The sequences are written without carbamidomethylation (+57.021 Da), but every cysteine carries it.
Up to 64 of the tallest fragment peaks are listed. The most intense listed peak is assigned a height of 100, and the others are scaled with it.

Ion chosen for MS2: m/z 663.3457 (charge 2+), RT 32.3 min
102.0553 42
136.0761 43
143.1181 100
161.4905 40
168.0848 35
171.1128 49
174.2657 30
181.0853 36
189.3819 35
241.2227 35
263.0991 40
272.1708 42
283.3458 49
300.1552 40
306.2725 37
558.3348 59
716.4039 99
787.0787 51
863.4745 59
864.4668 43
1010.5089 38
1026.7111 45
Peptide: AVEYFSAASKPR [0.99]
Precursor mass error: -0.5 ppm
Explained intensity: 51%
Bond coverage: 6 of 11
From protein: Constitutive coactivator of PPAR-gamma-like protein 2 (fam120c, A0A8P4GN28)
Protein positions: 338-349
Species: Dicentrarchus labrax
Precursor neutral mass: 1324.677 Da
Peak assignments: 102.0553 imm(E), 136.0761 imm(Y), 143.1181 a2, 171.1128 b2, 272.1708 y2, 300.1552 b3, 558.3348 y5, 716.4039 y7, 863.4745 y8

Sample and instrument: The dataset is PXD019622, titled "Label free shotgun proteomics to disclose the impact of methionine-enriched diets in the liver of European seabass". Sample from Dicentrarchus labrax. Sample details: material: liver; time: 85 days of feeding. The proteins had been digested by trypsin. Tandem mass spectra were obtained on Q Exactive.